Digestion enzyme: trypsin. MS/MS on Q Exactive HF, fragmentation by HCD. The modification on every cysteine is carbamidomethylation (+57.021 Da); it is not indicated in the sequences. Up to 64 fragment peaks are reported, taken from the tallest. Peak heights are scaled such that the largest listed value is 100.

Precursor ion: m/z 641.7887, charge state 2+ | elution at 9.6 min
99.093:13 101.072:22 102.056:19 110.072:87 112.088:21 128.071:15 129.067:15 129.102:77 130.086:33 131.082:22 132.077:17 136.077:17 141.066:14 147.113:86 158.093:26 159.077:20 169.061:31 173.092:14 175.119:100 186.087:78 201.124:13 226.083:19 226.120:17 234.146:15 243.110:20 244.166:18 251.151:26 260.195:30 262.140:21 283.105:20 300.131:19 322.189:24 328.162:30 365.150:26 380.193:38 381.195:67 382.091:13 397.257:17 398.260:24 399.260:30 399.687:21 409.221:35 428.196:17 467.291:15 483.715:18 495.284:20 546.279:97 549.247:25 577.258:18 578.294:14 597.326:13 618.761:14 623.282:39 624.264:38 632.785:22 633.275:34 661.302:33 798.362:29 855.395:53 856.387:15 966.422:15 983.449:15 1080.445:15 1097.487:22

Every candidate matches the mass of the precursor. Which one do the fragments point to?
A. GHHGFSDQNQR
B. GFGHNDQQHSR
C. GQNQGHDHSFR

GQNQGHDHSFR (C). b and y ions matched: 1 for A, 2 for B and 14 for C.

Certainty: confident
Assignments: y1 = 175.119; y4 = 546.279; Imm-H = 110.072; b2 = 186.087; y7 = 855.395; y3 = 409.221; prec-17^2 = 633.275; y5 = 661.302; b2-17 = 169.061; y6 = 798.362; a2 = 158.093; y9^2 = 549.247; y2 = 322.189; y9 = 1097.487; prec-18^2 = 632.785; Imm-Q = 101.072; y6^2 = 399.687; Imm-R-17 = 112.088; internal-QN = 243.110; b3-17 = 283.105; b3 = 300.131; y8-17^2 = 483.715; b4 = 428.196; y8-17 = 966.422; y8 = 983.449; y9-17 = 1080.445